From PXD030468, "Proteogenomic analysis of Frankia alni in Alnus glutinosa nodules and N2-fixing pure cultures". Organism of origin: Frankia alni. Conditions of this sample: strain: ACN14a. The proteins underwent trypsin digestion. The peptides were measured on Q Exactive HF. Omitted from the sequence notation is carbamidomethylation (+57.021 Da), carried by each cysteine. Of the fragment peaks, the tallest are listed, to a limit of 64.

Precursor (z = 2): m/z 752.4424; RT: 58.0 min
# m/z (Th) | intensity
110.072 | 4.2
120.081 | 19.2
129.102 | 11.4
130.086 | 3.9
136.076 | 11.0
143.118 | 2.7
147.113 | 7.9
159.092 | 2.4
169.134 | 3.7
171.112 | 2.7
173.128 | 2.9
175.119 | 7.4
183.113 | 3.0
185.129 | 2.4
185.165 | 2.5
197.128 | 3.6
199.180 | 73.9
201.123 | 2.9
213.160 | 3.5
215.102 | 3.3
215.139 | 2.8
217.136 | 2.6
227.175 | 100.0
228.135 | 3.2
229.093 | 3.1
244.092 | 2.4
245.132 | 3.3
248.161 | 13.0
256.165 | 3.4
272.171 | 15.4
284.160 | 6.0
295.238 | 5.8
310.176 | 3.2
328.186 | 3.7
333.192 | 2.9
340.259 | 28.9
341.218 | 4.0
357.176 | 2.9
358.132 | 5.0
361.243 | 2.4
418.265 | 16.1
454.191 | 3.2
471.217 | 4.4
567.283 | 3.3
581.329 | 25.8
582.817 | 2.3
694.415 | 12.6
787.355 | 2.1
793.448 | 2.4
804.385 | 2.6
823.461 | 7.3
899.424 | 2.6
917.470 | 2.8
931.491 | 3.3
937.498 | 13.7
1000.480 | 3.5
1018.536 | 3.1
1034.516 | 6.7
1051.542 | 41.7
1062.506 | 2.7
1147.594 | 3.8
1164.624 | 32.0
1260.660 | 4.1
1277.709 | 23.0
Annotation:
m/z 147.113: y1 +K
m/z 248.161: y2 +T
m/z 361.243: y3 +L
m/z 418.265: y4 +G
m/z 581.329: y5 +Y
m/z 694.415: y6 +I
m/z 823.461: y7 +E
m/z 937.498: y8 +N
m/z 1051.542: y9 +N
m/z 1164.624: y10 +L
m/z 582.817: y10++
m/z 1277.709: y11 +L
m/z 227.175: b2 +IL
m/z 340.259: b3 +L
m/z 129.102: y1-H2O
m/z 130.086: y1-NH3
m/z 1034.516: y9-NH3
m/z 1147.594: y10-NH3
m/z 793.448: b7-NH3
m/z 199.180: a2
m/z 143.118: int GL-CO
m/z 171.112: int GL
m/z 197.128: int LT-H2O
m/z 215.139: int LT
m/z 228.135: int LN
m/z 229.093: int NN
m/z 244.092: int NE
m/z 341.218: int LLN
m/z 357.176: int NEI
m/z 358.132: int NNE
m/z 471.217: int LNNE
m/z 136.076: imm Y
Sequence: ILLLNNEIYGLTK (confidence 99%)
Elemental formula: C70H118N16O20; Monoisotopic mass: 1502.8708 Da; Precursor error: -0.4 ppm; Explained intensity: 78%; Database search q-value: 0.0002; Taxon: Frankia alni; Precursor neutral mass: 1502.870 Da; Order taken from the database: none